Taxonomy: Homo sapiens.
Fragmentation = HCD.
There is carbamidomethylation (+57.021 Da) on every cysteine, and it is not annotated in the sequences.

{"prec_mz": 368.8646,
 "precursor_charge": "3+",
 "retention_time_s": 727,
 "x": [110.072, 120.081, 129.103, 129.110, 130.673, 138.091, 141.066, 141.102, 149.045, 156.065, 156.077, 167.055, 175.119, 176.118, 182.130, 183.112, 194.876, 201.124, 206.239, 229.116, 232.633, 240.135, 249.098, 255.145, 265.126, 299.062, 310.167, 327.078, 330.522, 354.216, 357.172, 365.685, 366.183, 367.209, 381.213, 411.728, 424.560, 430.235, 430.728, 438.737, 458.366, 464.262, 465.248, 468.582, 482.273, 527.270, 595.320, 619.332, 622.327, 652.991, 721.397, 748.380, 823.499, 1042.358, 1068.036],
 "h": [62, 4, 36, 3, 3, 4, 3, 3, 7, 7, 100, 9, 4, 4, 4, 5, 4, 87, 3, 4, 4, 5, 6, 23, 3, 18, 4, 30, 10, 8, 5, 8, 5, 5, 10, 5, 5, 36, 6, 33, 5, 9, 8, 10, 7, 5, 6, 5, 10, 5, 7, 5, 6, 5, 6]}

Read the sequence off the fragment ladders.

The 3+ precursor at m/z 368.8646 corresponds to a neutral mass of 1103.572 Da.

y series, C-terminal end first, starting from the mass of water plus a proton (19.018):
y1 156.077: +137.059 = H
y2 255.145: +99.068 = V
y3 354.216: +99.071 = V
y4 482.273: +128.057 = Q
y5 619.332: +137.059 = H
y6 748.380: +129.048 = E
From the final y ion to the full peptide (MH+): 356.20 = an unread stretch

Together the steps give [356.20 Da]EHQVVH, with each open stretch written as its mass.

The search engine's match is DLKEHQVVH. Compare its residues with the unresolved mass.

356.20 = DLK (calculated 356.206)
Peptide mass: 1103.572 Da (calculated).

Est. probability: 0.99
Peak annotations: 110.072 -> immonium H, 156.077 -> y1, 201.124 -> a2, 229.116 -> b2, 255.145 -> y2, 310.167 -> y5^2+, 330.522 -> y8^3+, 354.216 -> y3, 365.685 -> y6-18^2+, 366.183 -> y6-17^2+, 438.737 -> y7^2+, 464.262 -> y4-18, 465.248 -> y4-17, 482.273 -> y4, 619.332 -> y5, 748.380 -> y6